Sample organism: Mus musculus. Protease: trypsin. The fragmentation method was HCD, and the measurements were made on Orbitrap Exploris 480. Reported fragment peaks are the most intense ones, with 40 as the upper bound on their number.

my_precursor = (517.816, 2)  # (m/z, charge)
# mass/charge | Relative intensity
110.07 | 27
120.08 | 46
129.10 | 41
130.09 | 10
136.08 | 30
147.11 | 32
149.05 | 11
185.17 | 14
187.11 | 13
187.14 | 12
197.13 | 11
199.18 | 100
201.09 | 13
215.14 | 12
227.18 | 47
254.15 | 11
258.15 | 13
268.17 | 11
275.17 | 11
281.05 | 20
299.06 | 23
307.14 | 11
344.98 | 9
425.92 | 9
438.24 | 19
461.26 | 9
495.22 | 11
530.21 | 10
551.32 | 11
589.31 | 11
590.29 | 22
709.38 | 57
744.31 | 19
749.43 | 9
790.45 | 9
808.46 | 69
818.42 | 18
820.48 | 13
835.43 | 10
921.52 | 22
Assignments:
147.11 → y1+
275.17 → y2+
438.24 → y3+
551.32 → y4+
709.38 → y6+
808.46 → y7+
227.18 → b2+
129.10 → y1-H2O+
130.09 → y1-NH3+
258.15 → y2-NH3+
790.45 → y7-H2O+
199.18 → a2+
187.14 → TL-CO internal
197.13 → TL-H2O internal
215.14 → TL internal
136.08 → Imm-Y
Suggested sequence: LLVGTLYQK (99%)
Formula: C49H83N11O13 | Matched intensity: 56% | Bond coverage: 6 of 8 | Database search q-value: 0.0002 | Protein match: Serum paraoxonase/arylesterase 2 (Pon2, Q62086) | Position in protein: 340-348 | Organism: Mus musculus | Observed mass: 1033.617 Da | Order not fixed by the main ion series: G4-T5